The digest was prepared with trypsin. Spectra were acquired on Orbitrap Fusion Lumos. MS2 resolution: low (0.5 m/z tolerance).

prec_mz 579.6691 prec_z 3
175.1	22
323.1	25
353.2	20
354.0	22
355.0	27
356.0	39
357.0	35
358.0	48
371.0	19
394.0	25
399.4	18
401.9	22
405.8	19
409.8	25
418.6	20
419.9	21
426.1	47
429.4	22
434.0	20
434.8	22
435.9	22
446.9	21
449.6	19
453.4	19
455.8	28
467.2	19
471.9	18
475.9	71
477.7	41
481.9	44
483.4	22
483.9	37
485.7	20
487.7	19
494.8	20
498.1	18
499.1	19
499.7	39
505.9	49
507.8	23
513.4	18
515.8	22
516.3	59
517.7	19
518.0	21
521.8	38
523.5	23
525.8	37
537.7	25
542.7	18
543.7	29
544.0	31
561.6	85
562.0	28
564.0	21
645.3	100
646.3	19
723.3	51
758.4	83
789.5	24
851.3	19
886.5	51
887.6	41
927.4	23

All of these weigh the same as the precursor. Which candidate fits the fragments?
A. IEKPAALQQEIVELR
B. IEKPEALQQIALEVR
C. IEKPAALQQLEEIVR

The answer is C.

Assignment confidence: 99%
Peak labels: [(175.1, "y1"), (353.2, "b3-18 or b7-18^2"), (426.1, "b8^2"), (507.8, "y8^2"), (516.3, "y4"), (645.3, "y5"), (646.3, "y5 13C"), (723.3, "b7"), (758.4, "y6"), (886.5, "y7")]